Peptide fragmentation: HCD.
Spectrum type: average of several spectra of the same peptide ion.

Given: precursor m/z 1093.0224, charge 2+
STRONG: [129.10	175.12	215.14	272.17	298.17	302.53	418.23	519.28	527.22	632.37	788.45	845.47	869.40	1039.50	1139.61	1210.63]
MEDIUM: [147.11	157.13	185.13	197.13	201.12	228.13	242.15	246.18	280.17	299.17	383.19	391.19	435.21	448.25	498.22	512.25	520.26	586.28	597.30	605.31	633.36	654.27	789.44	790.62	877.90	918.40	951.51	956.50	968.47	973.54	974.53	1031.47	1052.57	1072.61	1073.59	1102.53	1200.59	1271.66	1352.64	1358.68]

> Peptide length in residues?
21 residues.

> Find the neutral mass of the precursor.
The calculation (m/z − 1.00728) × 2 returns 2184.030 Da.

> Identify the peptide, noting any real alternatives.
AIEAGC[Carbamidomethyl]NC[Carbamidomethyl]VASTYGVLASVSR
Certainty: near certain

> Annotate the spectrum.
| m/z | ion |
|---|---|
| 632.37 | y6 |
| 1210.63 | y12 |
| 1139.61 | y11 |
| 519.28 | y5 |
| 175.12 | y1 |
| 788.45 | y8 |
| 789.44 | y8 isotope |
| 1052.57 | y10 |
| 185.13 | b2 |
| 448.25 | y4 |
| 157.13 | a2 |
| 951.51 | y9 |
| 633.36 | y6 isotope |
| 597.30 | y12-NH3²⁺ |

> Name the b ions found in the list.
b2.

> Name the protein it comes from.
Fructose-bisphosphate aldolase class 1 (fbaB, P0A991), residues 101 to 121.

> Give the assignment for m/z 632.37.
The ion y6 accounts for m/z 632.37: the last 6 residues (LASVSR), charge 1+.

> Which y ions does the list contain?
y1, y4, y5, y6, y8, y9, y10, y11 and y12.